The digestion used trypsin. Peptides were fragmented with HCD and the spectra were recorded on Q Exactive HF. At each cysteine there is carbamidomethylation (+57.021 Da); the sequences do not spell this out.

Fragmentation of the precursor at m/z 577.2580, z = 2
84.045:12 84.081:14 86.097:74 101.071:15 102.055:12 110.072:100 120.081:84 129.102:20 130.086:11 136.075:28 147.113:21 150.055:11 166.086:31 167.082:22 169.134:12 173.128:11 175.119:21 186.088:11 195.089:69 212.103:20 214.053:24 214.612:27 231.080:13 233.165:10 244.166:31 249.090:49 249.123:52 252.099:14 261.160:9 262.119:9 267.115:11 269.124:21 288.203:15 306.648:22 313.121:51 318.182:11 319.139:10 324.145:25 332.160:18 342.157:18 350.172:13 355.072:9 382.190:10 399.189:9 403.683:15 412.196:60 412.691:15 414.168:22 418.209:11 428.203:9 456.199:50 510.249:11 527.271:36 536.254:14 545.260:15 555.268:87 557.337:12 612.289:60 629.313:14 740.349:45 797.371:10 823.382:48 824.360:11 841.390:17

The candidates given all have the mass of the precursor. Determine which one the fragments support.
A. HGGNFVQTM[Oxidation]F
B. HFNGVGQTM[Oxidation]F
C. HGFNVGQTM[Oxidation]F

C, which is HGFNVGQTM[Oxidation]F. Count of matched b and y ions: 8 for A, 9 for B and 11 for C.

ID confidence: 99%
Assigned peaks: 166.09 is y1 | 313.12 is y2 | 414.17 is y3 | 195.09 is b2 | 342.16 is b3 | 456.20 is b4 | 555.27 is b5 | 612.29 is b6 | 306.65 is b6++ | 740.35 is b7 | 841.39 is b8 | 249.12 is y2-CH4SO | 350.17 is y3-CH4SO | 324.15 is b3-H2O | 823.38 is b8-H2O | 824.36 is b8-NH3 | 412.20 is b8-H2O++ | 412.69 is b8-NH3++ | 428.20 is a4 | 527.27 is a5 | 545.26 is prec-CH4SO++ | 186.09 is int GQ | 231.08 is int TM[Oxidation]-H2O | 249.09 is int TM[Oxidation] | 262.12 is int FN | 319.14 is int GFN | 418.21 is int GFNV | 84.05 is immonium Q-NH3 | 101.07 is immonium Q | 110.07 is immonium H | 120.08 is immonium F